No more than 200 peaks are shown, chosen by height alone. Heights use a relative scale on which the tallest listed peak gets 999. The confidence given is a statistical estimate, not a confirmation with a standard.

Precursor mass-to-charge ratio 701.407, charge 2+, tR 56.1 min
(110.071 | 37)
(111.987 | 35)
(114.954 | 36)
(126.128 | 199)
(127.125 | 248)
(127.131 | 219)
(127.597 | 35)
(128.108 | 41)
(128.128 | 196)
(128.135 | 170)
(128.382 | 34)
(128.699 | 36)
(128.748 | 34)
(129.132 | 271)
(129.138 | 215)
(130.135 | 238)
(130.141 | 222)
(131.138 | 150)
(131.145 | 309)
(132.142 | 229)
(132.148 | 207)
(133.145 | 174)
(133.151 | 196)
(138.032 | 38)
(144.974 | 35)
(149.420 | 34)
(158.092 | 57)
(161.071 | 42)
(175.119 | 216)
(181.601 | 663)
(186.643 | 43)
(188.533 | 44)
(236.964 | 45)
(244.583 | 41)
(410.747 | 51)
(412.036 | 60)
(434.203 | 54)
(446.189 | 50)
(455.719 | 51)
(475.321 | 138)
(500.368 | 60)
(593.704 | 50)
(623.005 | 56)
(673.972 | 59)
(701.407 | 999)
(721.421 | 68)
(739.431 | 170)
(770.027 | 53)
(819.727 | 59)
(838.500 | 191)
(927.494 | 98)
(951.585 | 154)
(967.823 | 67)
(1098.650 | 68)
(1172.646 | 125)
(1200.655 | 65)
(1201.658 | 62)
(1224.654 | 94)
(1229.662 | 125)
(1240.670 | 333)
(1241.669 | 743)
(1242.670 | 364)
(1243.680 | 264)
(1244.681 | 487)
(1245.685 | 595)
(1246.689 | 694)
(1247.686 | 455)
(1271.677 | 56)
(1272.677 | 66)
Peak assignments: reporter (126.128), reporter (127.125), reporter (127.131), reporter (128.128), reporter (128.135), reporter (129.132), reporter (129.138), reporter (130.135), reporter (130.141), reporter (131.138), reporter (131.145), reporter (132.142), reporter (132.148), reporter (133.145), reporter (133.151), y1-NH3 (158.092), y1 (175.119), y3-NH3 (434.203), b2 (475.321), precursor²⁺ (701.407), b4-H2O (721.421), b4 (739.431), b5 (838.500), y7 (927.494), b6 (951.585), b7 (1098.650)
Ranking: {"(tmtpro)-GIYTVLFER": "very strong, 99%"}
Modified residues: a TMTpro tag on the N-terminus
Chemical formula: C60[13C]7H105N13[15N]2O17
Theoretical neutral mass: 1400.7988 Da
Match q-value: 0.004
Source protein: Mitochondrial 2-oxoglutarate/malate carrier protein (Slc25a11, Q9CR62)
Residues: 100-108
Organism: Mus musculus
Neutral mass: 1400.799 Da
Order not fixed by the main ion series: G1-I2, Y3-T4

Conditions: Sample species: Mus musculus. Sample details: multiplex: pooled TMTpro-16plex channels of mixed experimental conditions. The protein sample was treated with trypsin for digestion. Acquired on Orbitrap Eclipse with HCD.